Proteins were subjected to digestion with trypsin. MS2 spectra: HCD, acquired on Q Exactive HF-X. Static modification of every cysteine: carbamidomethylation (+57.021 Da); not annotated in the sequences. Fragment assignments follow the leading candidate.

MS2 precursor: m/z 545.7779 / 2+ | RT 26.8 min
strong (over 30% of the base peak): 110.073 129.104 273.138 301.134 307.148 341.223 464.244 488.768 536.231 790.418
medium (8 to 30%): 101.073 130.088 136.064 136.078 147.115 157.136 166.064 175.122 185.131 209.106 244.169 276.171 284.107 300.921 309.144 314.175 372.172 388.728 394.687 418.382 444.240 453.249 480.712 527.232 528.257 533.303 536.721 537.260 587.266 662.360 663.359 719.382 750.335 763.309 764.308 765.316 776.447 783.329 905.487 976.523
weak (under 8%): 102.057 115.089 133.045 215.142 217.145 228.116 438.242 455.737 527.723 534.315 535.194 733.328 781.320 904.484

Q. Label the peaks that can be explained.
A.
147.12  y1 +K
244.17  y2 +P
341.22  y3 +P
719.38  y6 +TYN
790.42  y7 +A
464.24  y8^2 +H
301.13  b2 +YH
372.17  b3 +A
750.34  b6 +TYN
129.10  y1-H2O
130.09  y1-NH3
438.24  y4-NH3
273.14  a2
537.26  prec-NH3^2
209.11  HA internal
110.07  imm(H)
136.08  imm(Y)

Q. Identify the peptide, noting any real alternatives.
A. YHATYNPPK
P(correct): 0.99
Also possible: none

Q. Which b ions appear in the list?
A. b2, b3 and b6.